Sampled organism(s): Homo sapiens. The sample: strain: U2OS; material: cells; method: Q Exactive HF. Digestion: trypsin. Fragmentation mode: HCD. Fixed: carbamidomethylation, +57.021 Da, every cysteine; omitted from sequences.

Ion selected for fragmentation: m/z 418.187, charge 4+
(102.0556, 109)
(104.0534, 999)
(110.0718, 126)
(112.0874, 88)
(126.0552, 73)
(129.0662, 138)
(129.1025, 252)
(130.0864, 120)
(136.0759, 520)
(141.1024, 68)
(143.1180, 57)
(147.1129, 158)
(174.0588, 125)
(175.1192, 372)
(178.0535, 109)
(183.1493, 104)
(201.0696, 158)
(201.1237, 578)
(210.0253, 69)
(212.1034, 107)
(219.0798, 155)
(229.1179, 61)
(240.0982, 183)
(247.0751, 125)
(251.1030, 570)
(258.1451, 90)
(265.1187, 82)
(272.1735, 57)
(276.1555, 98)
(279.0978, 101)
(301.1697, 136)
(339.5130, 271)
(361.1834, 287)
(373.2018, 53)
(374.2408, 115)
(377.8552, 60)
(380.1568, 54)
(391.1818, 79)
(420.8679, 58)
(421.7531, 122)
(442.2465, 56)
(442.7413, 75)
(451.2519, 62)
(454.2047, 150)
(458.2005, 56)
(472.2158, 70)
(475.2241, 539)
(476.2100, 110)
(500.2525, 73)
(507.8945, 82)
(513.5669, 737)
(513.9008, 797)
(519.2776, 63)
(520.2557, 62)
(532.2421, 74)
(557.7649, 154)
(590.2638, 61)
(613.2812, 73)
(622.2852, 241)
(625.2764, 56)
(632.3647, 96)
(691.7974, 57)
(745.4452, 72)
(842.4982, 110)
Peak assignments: y1 at 175.1192 | y3 at 361.1834 | y4 at 476.2100 | y6++ at 373.2018 | y7++ at 451.2519 | y7+++ at 301.1697 | y8+++ at 339.5130 | y9+++ at 377.8552 | y10+++ at 420.8679 | y11+++ at 475.2241 | y12+++ at 513.5669 | b2 at 247.0751 | y4-H2O at 458.2005 | y7-H2O++ at 442.2465 | y7-NH3++ at 442.7413 | y8-NH3++ at 500.2525 | y9-NH3++ at 557.7649 | y10-NH3++ at 622.2852 | a2 at 219.0798 | int(DY-CO) at 251.1030 | int(DY) at 279.0978 | Imm-E at 102.0556 | Imm-M at 104.0534 | Imm-R-NH3 at 112.0874 | Imm-Y at 136.0759 | y12+++ iso1 at 513.9008
Putative peptide: MDYEDDRLRDGER
Confidence: very strong, 99%
Formula: C66H104N22O27S
Theoretical neutral mass: 1668.7162 Da
Matched intensity: 62%
From protein: Matrin-3 (MATR3, P43243)
Residues: 217-229
Neutral mass: 1668.719 Da
Stretches of unproven order: L8-R9, G11-E12